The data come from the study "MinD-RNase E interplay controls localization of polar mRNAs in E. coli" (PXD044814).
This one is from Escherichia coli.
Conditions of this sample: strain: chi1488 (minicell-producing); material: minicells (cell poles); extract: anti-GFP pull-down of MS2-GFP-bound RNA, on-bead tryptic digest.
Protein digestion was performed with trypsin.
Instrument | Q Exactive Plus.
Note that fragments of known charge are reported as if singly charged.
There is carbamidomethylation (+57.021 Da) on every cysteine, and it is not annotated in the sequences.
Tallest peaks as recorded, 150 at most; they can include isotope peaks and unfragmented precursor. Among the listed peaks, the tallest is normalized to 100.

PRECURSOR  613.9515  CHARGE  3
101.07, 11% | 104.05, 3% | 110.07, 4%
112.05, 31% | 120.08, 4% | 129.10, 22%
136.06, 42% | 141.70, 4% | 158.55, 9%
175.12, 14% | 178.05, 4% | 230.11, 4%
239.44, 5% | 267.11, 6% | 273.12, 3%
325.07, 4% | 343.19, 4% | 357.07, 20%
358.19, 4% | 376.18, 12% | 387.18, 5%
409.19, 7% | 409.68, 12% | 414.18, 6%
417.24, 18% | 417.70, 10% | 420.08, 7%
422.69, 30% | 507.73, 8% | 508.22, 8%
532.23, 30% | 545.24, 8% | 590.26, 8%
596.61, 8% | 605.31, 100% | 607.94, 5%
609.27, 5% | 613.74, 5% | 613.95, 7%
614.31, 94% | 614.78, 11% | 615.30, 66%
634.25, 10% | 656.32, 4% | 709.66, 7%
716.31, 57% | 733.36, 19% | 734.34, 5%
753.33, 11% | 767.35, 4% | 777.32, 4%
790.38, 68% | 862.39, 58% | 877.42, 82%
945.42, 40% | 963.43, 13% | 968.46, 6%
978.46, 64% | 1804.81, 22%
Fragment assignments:
175.12  y1
417.24  y3
605.31  y5
733.36  y6
790.38  y7
877.42  y8
978.46  y9
267.11  b2
532.23  b4
734.34  b6
862.39  b7
963.43  b8
387.18  y7-NH3^2+
716.31  b6-H2O
422.69  b7-H2O^2+
945.42  b8-H2O
545.24  b10-H2O^2+
609.27  b11-H2O^2+
607.94  precursor-H2O^3+
613.95  precursor^3+
230.11  internal TQ
101.07  immonium Q
104.05  immonium M
110.07  immonium H
Top hit: [Acetyl]-SHQHTTQTSGQGMLER, high, 99%
Mods: acetylation on the N-terminus
Chemical formula: C73H118N26O28S
Mass error: -0.2 ppm
Intensity explained: 57%